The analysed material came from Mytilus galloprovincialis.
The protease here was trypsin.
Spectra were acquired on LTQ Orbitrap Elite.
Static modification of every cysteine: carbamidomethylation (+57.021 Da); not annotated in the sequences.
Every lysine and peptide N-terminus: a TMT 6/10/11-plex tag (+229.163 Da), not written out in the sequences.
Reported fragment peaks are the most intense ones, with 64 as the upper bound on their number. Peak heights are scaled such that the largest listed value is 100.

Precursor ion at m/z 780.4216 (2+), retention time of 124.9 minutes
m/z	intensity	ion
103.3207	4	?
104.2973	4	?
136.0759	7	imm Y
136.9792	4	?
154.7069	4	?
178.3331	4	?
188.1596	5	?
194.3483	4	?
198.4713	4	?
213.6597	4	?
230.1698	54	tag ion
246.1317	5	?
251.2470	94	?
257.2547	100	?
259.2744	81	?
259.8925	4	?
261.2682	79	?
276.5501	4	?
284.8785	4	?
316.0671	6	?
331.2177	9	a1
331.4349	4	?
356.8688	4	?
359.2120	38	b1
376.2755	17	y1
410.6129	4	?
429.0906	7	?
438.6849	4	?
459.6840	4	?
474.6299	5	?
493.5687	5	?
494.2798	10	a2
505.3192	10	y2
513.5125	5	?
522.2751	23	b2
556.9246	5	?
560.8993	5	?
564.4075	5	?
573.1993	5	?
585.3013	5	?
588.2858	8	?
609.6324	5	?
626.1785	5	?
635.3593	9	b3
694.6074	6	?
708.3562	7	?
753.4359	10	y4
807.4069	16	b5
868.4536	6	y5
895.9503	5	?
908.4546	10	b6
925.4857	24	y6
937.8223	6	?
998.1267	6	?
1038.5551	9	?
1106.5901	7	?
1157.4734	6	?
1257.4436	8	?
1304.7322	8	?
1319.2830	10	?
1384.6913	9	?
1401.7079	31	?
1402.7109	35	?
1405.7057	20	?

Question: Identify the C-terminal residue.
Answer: K, that is, lysine.

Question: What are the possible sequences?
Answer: EYLGDTFEK
Assignment confidence: very strong

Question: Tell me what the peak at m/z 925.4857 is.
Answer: What appears at m/z 925.4857 is y6, namely the last 6 residues (GDTFEK), charge 1+.

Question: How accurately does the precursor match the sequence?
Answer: Since the calculated m/z is 780.4215, the error works out to +0.1 ppm.

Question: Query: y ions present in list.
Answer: y1, y2, y4, y5 and y6.

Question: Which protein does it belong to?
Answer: Solute carrier family 66 member 2 (MGAL_10B059205, A0A8B6E042), residues 460 to 468.